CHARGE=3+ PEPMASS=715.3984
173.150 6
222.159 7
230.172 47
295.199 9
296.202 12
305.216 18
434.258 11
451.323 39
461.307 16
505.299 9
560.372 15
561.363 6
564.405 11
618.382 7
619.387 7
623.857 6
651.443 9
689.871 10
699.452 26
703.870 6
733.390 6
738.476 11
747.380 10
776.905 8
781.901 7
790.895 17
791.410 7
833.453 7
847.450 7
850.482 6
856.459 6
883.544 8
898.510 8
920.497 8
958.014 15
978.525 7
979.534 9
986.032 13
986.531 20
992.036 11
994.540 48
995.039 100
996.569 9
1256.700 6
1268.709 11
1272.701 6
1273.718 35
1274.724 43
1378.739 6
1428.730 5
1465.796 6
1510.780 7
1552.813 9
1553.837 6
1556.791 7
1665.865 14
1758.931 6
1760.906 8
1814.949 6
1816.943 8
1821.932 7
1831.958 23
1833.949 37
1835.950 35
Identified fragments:
451.323	y1 +K[TMTpro]
564.405	y2 +L
651.443	y3 +S
738.476	y4 +S
898.510	y5 +C[Carbamidomethyl]
1428.730	y10
461.307	b2 +[TMTpro]-GV
560.372	b3 +V
623.857	b9²⁺
703.870	b10²⁺ +C[Carbamidomethyl]
747.380	b11²⁺ +S
790.895	b12²⁺ +S
847.450	b13²⁺ +L
1665.865	y12-H2O
833.453	y12-H2O²⁺
699.452	b4-NH3
883.544	b6-NH3
781.901	b12-H2O²⁺
305.216	cleaved tag
Shortlist: {"[TMTpro]-GVVRPSMSQC[Carbamidomethyl]SSLK[TMTpro]": 0.99}
PTMs: a TMTpro tag on the N-terminus, carbamidomethylation on C10 and a TMTpro tag on K14
Elemental formula: C78[13C]14H160N22[15N]4O27S2
Theoretical neutral mass: 2143.1739 Da
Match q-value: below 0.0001
From protein: IQ motif and SEC7 domain-containing protein 1 (Iqsec1, Q8R0S2)
Residues: 879-892
Residues whose order the peaks leave open: G1-V2, P5-Q9

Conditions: Organism: Mus musculus. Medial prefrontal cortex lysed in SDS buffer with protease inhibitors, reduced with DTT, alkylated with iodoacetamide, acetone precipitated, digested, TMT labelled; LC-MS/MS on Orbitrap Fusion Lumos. Sample conditions: material: medial prefrontal cortex. Proteolytic enzyme: trypsin. Measurements were performed with Orbitrap Fusion Lumos as the instrument.